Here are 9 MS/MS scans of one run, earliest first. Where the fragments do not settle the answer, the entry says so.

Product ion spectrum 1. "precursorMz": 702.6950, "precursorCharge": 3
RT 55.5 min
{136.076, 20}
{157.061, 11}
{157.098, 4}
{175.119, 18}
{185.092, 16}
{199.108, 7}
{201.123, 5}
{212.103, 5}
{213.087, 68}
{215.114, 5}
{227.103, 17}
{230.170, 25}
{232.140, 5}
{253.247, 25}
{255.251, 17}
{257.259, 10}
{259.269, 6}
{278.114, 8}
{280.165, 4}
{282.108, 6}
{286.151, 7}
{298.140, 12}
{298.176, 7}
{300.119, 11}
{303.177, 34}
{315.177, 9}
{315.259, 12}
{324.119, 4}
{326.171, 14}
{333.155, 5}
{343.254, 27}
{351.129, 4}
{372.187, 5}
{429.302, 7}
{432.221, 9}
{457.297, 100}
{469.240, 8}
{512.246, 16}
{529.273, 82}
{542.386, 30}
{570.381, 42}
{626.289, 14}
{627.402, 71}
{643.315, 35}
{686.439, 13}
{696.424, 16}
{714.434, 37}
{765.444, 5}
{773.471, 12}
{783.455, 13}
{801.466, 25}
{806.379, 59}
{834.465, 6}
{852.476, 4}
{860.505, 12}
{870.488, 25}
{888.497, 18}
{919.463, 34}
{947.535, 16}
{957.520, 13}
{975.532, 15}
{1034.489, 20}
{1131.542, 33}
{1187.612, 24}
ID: (+229.16)-LNIGSSSSPDIYNPEAGR (medium, 75%)
What each peak is: {"136.076": "imm(Y)", "157.098": "SP-CO internal", "175.119": "y(1)", "185.092": "SP internal", "199.108": "PE-CO internal", "212.103": "NP internal", "213.087": "PD internal", "215.114": "y(2)-NH3", "227.103": "PE internal", "230.170": "tag ion", "232.140": "y(2)", "278.114": "YN internal", "282.108": "SPD-H2O internal", "286.151": "y(3)-NH3", "298.140": "PEA internal", "300.119": "SPD internal", "303.177": "y(3)", "315.259": "a(1)", "326.171": "PDI internal", "343.254": "b(1)", "372.187": "NIGS internal", "429.302": "a(2)", "432.221": "y(4)", "457.297": "b(2)", "512.246": "y(5)-NH3", "529.273": "y(5)", "542.386": "a(3)", "570.381": "b(3)", "626.289": "y(6)-NH3", "627.402": "b(4)", "643.315": "y(6)", "686.439": "a(5)", "696.424": "b(5)-H2O", "714.434": "b(5)", "773.471": "a(6)", "783.455": "b(6)-H2O", "801.466": "b(6)", "806.379": "y(7)", "860.505": "a(7)", "870.488": "b(7)-H2O", "888.497": "b(7)", "919.463": "y(8)", "947.535": "a(8)", "957.520": "b(8)-H2O", "975.532": "b(8)", "1034.489": "y(9)", "1131.542": "y(10)", "1187.612": "b(10)"}

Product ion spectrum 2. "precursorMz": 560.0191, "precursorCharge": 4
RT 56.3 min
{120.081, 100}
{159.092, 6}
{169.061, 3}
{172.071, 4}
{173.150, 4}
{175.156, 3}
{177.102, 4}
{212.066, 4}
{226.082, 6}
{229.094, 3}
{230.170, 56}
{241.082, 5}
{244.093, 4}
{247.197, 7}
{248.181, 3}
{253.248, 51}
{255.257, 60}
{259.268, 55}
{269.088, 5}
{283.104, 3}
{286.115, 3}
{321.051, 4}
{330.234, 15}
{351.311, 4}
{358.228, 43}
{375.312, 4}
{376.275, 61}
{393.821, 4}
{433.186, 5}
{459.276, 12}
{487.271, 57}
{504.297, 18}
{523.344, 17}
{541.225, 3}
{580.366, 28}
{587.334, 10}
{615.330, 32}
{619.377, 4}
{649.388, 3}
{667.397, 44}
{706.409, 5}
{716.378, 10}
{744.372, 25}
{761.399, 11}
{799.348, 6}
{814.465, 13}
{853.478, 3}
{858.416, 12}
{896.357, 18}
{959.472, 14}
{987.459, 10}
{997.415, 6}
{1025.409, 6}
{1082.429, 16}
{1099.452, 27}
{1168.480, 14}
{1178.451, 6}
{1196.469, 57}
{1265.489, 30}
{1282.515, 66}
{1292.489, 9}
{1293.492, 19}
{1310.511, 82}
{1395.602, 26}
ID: (+229.16)-QEQENEGNNIFSGFK(+229.16) and a calcium ion in place of two protons (+37.947 Da), position not fixed by the fragments (fairly high, 90%)
What each peak is: {"120.081": "imm(F)", "172.071": "GN internal", "226.082": "EN-H2O internal", "229.094": "NN internal", "230.170": "tag ion", "244.093": "EN internal", "286.115": "GNN internal", "330.234": "a(1)", "358.228": "b(1)", "376.275": "y(1)", "459.276": "a(2)", "487.271": "b(2)", "523.344": "y(2)", "580.366": "y(3)", "587.334": "a(3)", "615.330": "b(3)", "649.388": "y(4)-H2O", "667.397": "y(4)", "716.378": "a(4)", "744.372": "b(4)", "814.465": "y(5)", "858.416": "b(5)", "997.415": "a(6)", "1025.409": "b(6)", "1082.429": "b(7)", "1168.480": "a(8)", "1178.451": "b(8)-H2O", "1196.469": "b(8)", "1282.515": "a(9)", "1293.492": "b(9)-NH3", "1310.511": "b(9)"}

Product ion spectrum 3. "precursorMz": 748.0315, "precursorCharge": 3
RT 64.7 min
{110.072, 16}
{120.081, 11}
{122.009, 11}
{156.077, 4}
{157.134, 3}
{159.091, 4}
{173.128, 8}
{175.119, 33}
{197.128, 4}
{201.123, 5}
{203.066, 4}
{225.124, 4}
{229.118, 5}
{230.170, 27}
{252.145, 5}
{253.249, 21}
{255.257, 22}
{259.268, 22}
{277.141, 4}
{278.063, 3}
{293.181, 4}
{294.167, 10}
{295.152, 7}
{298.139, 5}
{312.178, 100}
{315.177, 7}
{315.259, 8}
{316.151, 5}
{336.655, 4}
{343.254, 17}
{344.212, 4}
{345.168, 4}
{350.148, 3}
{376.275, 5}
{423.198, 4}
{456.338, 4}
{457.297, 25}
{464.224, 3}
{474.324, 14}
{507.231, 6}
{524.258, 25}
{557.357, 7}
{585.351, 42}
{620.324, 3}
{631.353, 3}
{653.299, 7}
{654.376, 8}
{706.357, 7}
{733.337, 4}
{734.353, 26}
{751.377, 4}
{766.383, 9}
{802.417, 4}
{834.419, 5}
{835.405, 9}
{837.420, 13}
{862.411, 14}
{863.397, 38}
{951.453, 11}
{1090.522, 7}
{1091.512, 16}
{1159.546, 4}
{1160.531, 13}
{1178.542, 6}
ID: [+229.1629]-LNQC[+45.9877]Q[+0.9840]LDSINALEPDHR (medium, 70%); alternatively [+229.1629]-LNQC[+45.9877]QLDSIN[+0.9840]ALEPDHR (very low, 10%)
The site of the modification is ambiguous.
What each peak is under the best match: {"110.072": "imm(H)", "173.128": "SI-CO internal", "175.119": "y(1)", "201.123": "SI internal", "203.066": "DS internal", "229.118": "LD internal", "230.170": "tag ion", "278.063": "QC[+45.9877] internal", "294.167": "y(2)-H2O", "295.152": "y(2)-NH3", "298.139": "LDS-H2O internal", "312.178": "y(2)", "315.259": "a(1)", "316.151": "LDS internal", "343.254": "b(1)", "350.148": "PDH internal", "457.297": "b(2)", "507.231": "y(4)-NH3", "524.258": "y(4)", "557.357": "a(3)", "585.351": "b(3)", "653.299": "y(5)", "706.357": "a(4)", "734.353": "b(4)", "766.383": "y(6)", "835.405": "a(5)", "837.420": "y(7)", "863.397": "b(5)", "1091.512": "b(7)", "1160.531": "b(8)-H2O", "1178.542": "b(8)"}

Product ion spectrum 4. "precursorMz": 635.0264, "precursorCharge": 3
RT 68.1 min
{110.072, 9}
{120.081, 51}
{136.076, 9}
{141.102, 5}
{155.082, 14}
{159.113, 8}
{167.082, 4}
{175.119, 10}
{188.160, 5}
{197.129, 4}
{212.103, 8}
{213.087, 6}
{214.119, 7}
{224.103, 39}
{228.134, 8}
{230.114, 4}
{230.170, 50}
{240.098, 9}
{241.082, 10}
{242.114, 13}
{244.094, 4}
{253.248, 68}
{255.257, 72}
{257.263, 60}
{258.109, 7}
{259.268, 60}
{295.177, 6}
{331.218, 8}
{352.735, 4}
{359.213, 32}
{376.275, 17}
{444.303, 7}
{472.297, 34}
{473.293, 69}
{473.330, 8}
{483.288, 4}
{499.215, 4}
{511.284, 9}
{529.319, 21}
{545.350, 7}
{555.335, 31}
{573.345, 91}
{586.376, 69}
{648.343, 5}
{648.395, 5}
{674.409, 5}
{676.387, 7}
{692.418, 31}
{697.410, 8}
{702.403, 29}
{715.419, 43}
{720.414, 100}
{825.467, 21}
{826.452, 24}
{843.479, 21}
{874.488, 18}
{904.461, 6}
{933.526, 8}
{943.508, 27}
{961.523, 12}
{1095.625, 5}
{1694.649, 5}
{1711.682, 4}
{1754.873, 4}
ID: (+229.16)-ELTFPGSVQEID(-18.01)K(+229.16) (fairly high, 90%)
What each peak is: {"120.081": "imm(F)", "155.082": "PG internal", "224.103": "PGS-H2O internal", "228.134": "VQ internal", "230.114": "QE-CO internal", "230.170": "tag ion", "240.098": "QE-H2O internal", "242.114": "PGS internal", "258.109": "QE internal", "331.218": "a(1)", "359.213": "b(1)", "376.275": "y(1)", "444.303": "a(2)", "472.297": "b(2)", "473.293": "y(2)", "545.350": "a(3)", "555.335": "b(3)-H2O", "573.345": "b(3)", "586.376": "y(3)", "692.418": "a(4)", "697.410": "y(4)-H2O", "702.403": "b(4)-H2O", "715.419": "y(4)", "720.414": "b(4)", "825.467": "y(5)-H2O", "826.452": "y(5)-NH3", "843.479": "y(5)", "874.488": "b(6)", "933.526": "a(7)", "943.508": "b(7)-H2O", "961.523": "b(7)"}

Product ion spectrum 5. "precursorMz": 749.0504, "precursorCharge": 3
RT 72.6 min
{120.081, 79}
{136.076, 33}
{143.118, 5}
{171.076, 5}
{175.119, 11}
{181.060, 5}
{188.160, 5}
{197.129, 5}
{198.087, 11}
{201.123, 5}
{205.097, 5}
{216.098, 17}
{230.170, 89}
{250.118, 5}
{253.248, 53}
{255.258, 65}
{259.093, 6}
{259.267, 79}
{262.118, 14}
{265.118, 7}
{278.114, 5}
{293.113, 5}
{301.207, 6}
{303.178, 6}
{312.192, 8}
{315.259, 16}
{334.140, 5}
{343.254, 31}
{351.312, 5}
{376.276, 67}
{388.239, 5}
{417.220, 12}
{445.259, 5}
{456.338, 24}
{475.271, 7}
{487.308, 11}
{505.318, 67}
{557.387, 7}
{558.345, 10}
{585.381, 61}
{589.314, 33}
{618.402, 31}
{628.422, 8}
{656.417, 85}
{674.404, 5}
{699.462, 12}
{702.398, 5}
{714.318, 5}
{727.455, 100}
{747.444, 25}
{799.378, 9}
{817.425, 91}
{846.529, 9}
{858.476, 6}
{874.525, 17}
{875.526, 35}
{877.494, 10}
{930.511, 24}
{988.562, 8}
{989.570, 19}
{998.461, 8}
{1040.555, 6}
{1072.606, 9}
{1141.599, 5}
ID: (+229.16)-ASSNLDLLGFGINAEN(-17.03)NQR (low, 50%); alternatively (+229.16)-ASSNLDLLGFGIN(-17.03)AENNQR (very low, 15%)
The site of the modification is ambiguous.
What each peak is under the best match: {"120.081": "imm(F)", "175.119": "y(1)", "230.170": "tag ion", "262.118": "GFG internal", "301.207": "b(1)", "303.178": "y(2)", "388.239": "b(2)", "417.220": "y(3)", "475.271": "b(3)", "589.314": "b(4)", "674.404": "a(5)", "702.398": "b(5)", "714.318": "y(6)", "817.425": "b(6)", "930.511": "b(7)", "998.461": "y(9)"}

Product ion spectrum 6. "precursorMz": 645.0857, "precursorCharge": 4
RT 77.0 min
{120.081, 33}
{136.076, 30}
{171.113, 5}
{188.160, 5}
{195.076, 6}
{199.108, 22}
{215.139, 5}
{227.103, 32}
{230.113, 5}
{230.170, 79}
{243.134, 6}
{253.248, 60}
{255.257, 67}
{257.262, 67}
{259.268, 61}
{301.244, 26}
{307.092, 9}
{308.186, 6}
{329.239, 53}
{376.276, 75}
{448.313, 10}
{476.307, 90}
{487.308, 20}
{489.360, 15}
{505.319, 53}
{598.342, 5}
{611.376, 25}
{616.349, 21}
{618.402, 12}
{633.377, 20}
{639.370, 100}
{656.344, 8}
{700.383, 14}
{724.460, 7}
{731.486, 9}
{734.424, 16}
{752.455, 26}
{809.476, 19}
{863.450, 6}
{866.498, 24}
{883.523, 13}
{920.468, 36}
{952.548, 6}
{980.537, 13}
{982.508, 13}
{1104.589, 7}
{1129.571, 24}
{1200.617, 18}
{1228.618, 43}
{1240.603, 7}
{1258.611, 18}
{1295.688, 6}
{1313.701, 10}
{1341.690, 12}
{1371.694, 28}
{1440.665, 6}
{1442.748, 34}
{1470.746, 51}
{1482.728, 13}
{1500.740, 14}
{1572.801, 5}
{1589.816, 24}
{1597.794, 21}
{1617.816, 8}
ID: (+229.16)-VFYLGGNPEIEFPETQEK(+229.16) plus a sodium ion in place of a proton (+21.982 Da), site not determined (fairly high, 90%)
What each peak is: {"120.081": "imm(F)", "136.076": "imm(Y)", "171.113": "LG internal", "199.108": "PE-CO internal", "215.139": "IE-CO internal", "227.103": "PE internal", "230.113": "TQ internal", "230.170": "tag ion", "243.134": "IE internal", "301.244": "a(1)", "308.186": "y(3)-H2O++", "329.239": "b(1)", "376.276": "y(1)", "448.313": "a(2)", "476.307": "b(2)", "487.308": "y(2)-H2O", "505.319": "y(2)", "611.376": "a(3)", "616.349": "y(3)-NH3", "633.377": "y(3)", "639.370": "b(3)", "724.460": "a(4)", "734.424": "y(4)", "752.455": "b(4)", "809.476": "b(5)", "866.498": "b(6)", "952.548": "a(7)", "980.537": "b(7)", "1200.617": "a(9)", "1228.618": "b(9)", "1313.701": "a(10)", "1341.690": "b(10)", "1442.748": "a(11)", "1470.746": "b(11)", "1482.728": "y(10)-H2O", "1500.740": "y(10)", "1589.816": "a(12)", "1597.794": "y(11)", "1617.816": "b(12)"}

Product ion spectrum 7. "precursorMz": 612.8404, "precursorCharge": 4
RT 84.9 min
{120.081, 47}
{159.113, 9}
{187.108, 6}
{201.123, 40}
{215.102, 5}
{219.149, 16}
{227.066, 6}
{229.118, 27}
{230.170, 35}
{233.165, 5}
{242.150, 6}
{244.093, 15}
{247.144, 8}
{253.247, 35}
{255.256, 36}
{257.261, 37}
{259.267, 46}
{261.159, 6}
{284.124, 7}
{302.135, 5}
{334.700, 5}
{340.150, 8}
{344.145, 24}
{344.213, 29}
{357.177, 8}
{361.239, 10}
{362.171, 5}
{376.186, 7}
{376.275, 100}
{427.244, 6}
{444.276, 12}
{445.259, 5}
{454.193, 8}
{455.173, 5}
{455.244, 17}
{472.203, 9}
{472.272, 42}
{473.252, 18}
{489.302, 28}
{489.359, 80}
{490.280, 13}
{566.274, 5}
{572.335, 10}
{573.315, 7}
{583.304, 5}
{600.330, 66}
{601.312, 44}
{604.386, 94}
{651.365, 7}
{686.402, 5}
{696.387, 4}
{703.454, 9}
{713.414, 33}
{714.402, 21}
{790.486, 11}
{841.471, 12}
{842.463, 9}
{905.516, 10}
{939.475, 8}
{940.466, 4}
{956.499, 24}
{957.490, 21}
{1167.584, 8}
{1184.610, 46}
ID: (+229.16)-NQQLQDLDLFVN(+0.98)SVDLK(+229.16) (low, 50%); alternatively (+229.16)-NQQLQDLDIFVN(+0.98)SVDIK(+229.16) (low, 50%)
The sequence fits with Ile and with Leu.
What each peak is under the best match: {"120.081": "imm(F)", "159.113": "SV-CO internal", "187.108": "SV internal", "201.123": "DL-CO internal", "215.102": "VN(+0.98) internal", "219.149": "FV-CO internal", "229.118": "DL internal", "230.170": "tag ion", "233.165": "LF-CO internal", "242.150": "QL internal", "244.093": "QD internal", "247.144": "FV internal", "261.159": "LF internal", "284.124": "VN(+0.98)S-H2O internal", "302.135": "VN(+0.98)S internal", "344.145": "DLD internal", "344.213": "b(1)", "357.177": "LQD internal", "362.171": "FVN(+0.98) internal", "376.186": "DLF internal", "376.275": "y(1)", "444.276": "a(2)", "455.244": "b(2)-NH3", "472.203": "QDLD internal", "472.272": "b(2)", "489.359": "y(2)", "572.335": "a(3)", "583.304": "b(3)-NH3", "600.330": "b(3)", "604.386": "y(3)", "696.387": "b(4)-NH3", "703.454": "y(4)", "713.414": "b(4)", "790.486": "y(5)", "841.471": "b(5)", "905.516": "y(6)", "939.475": "b(6)-NH3", "956.499": "b(6)", "1167.584": "b(8)-NH3", "1184.610": "b(8)"}

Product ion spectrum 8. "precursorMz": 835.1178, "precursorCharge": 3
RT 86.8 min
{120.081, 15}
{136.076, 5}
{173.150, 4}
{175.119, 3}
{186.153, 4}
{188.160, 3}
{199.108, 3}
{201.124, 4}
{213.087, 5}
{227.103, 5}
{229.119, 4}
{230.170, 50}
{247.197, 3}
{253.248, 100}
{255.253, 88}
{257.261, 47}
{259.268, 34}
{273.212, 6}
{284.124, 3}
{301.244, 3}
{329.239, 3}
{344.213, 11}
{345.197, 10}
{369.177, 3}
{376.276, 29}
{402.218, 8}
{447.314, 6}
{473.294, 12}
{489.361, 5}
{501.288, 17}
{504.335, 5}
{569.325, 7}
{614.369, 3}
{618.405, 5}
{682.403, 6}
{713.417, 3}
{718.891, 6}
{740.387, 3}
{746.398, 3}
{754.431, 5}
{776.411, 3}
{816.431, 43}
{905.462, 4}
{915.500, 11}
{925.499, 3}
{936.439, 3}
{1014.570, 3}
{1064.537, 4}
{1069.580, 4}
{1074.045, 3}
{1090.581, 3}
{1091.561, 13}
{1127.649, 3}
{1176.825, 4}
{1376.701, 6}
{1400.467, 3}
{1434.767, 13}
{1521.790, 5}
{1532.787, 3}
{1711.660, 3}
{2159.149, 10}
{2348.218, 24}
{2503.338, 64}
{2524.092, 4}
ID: (+229.16)-DGVLSDVVLGLDSVESYQK(+229.16) with a sodium ion in place of a proton (+21.982 Da); the site is not settled (fairly high, 90%)
What each peak is: {"136.076": "imm(Y)", "230.170": "tag ion", "345.197": "b(1)", "376.276": "y(1)", "402.218": "b(2)", "473.294": "a(3)", "501.288": "b(3)", "504.335": "y(2)", "614.369": "b(4)", "754.431": "y(4)", "816.431": "b(6)", "915.500": "b(7)", "1014.570": "b(8)", "1069.580": "y(7)", "1127.649": "b(9)", "1376.701": "y(10)", "1434.767": "b(12)", "1521.790": "b(13)", "2159.149": "y(18)", "2503.338": "prec"}

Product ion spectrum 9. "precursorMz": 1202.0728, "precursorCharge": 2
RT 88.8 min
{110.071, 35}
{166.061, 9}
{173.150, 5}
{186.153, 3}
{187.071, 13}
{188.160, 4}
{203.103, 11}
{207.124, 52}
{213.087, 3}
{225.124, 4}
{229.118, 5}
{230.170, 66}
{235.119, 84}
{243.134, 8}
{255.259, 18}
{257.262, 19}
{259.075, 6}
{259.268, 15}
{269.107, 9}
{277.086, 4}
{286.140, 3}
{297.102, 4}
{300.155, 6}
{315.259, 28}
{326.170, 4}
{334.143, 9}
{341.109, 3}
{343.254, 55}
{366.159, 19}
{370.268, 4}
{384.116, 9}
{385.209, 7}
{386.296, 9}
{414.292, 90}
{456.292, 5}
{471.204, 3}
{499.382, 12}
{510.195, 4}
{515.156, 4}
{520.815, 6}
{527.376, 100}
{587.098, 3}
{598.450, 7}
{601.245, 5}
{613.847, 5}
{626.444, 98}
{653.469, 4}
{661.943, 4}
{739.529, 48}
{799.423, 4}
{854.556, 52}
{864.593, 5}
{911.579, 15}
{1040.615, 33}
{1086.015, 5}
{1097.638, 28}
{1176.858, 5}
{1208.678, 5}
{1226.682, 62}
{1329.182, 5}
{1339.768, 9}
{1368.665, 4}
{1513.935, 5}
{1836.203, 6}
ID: [+229.1629]-IALVIDGEGELEM[+15.9949]AC[+45.9877]PHMPS (fairly high, 85%)
What each peak is: {"110.071": "imm(H)", "187.071": "GE internal", "203.103": "y(2)", "207.124": "PH-CO internal", "225.124": "EL-H2O internal", "229.118": "ID internal", "230.170": "tag ion", "235.119": "PH internal", "243.134": "EL internal", "259.075": "EM[+15.9949]-H2O internal", "269.107": "HM internal", "277.086": "EM[+15.9949] internal", "286.140": "IDG internal", "300.155": "GEL internal", "315.259": "a(1)", "334.143": "y(3)", "343.254": "b(1)", "366.159": "PHM internal", "384.116": "C[+45.9877]PH internal", "385.209": "VIDG internal", "386.296": "a(2)", "414.292": "b(2)", "471.204": "y(4)", "499.382": "a(3)", "515.156": "C[+45.9877]PHM internal", "527.376": "b(3)", "598.450": "a(4)", "626.444": "b(4)", "739.529": "b(5)", "854.556": "b(6)", "911.579": "b(7)", "1040.615": "b(8)", "1097.638": "b(9)", "1208.678": "b(10)-H2O", "1226.682": "b(10)", "1339.768": "b(11)"}

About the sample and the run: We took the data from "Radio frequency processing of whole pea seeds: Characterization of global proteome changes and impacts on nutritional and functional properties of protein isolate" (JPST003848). The sample under study is from Lathyrus oleraceus subsp. oleraceus. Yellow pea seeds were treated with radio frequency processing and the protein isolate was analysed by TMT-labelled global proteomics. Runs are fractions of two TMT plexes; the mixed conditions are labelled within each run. Sample conditions: material: seed protein isolate. The digest was prepared with trypsin. Acquisition was done on Q Exactive.